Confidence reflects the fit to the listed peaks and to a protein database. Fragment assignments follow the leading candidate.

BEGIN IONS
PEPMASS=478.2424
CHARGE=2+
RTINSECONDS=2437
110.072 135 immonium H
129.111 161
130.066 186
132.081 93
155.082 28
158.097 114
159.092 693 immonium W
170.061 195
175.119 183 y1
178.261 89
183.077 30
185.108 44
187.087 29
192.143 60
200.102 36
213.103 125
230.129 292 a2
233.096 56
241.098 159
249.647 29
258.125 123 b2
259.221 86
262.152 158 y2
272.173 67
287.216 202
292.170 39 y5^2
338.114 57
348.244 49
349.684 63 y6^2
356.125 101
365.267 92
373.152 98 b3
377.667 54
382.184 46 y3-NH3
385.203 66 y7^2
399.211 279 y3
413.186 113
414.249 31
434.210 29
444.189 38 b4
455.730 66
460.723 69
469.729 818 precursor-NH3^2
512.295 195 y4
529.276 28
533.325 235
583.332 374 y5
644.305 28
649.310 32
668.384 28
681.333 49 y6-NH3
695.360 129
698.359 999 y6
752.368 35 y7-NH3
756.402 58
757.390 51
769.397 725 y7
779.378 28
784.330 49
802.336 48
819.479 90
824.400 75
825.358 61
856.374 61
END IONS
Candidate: WADAIHSR
Match confidence: confident
Competing matches: none
Elemental formula: C42H62N14O12
Calculated monoisotopic mass: 954.4672 Da
Precursor error: +3.2 ppm
Explained intensity: 61%
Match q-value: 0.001
Residues the ladder does not order: none

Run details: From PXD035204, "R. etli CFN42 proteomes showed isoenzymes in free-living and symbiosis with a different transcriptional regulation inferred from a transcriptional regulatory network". The sample comes from Rhizobium etli CFN 42. The sample: strain: CFN42; material: free-living cells; setting: free-living culture; time: 6 h growth; medium: minimal medium with ammonium chloride and succinate. Peptides were produced with trypsin as the protease. Precursors were fragmented using HCD; instrument: LTQ.